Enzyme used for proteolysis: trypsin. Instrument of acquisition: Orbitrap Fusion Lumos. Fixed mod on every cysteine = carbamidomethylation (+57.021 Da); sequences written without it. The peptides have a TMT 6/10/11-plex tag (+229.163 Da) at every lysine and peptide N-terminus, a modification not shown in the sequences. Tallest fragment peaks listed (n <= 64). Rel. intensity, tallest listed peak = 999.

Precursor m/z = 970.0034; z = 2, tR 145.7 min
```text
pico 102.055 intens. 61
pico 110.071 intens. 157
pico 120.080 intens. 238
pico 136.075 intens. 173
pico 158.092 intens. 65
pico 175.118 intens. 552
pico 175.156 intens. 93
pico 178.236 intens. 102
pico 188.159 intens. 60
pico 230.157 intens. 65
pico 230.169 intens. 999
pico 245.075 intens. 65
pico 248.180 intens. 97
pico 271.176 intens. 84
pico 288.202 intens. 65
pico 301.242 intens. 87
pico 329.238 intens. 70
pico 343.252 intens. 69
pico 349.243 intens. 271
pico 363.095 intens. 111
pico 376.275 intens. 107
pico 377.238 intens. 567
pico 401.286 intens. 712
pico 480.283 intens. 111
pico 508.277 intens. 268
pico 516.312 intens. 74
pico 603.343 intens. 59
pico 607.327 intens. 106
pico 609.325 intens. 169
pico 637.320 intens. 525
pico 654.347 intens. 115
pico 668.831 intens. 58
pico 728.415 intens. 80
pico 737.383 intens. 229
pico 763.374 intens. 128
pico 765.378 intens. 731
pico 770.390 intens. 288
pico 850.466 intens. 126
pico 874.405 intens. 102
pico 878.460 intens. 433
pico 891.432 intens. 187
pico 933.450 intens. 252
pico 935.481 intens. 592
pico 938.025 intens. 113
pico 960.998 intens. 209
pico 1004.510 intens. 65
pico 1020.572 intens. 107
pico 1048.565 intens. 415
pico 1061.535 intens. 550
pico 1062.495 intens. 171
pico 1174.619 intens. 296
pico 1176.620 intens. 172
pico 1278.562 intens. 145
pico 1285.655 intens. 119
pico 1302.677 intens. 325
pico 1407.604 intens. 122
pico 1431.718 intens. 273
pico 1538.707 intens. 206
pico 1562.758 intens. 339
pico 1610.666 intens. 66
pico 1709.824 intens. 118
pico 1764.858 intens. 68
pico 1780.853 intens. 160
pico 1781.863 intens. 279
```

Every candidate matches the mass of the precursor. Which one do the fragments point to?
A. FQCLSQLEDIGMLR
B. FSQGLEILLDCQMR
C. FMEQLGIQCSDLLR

C

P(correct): 99%
Peak labels: 175.118 y1, 288.202 y2, 401.286 y3, 516.312 y4, 603.343 y5, 763.374 y6, 891.432 y7, 1004.510 y8, 1061.535 y9, 1174.619 y10, 1302.677 y11, 1431.718 y12, 1562.758 y13, 377.238 b1, 508.277 b2, 637.320 b3, 765.378 b4, 878.460 b5, 935.481 b6, 1048.565 b7, 1176.620 b8, 1538.707 b11, 158.092 y1-NH3, 271.176 y2-NH3, 874.405 y7-NH3, 1285.655 y11-NH3, 349.243 a1, 480.283 a2, 609.325 a3, 737.383 a4, 850.466 a5, 1020.572 a7, 960.998 prec-H2O(2+), 363.095 int CSD, 102.055 immonium E, 120.080 immonium F, 230.169 cleaved tag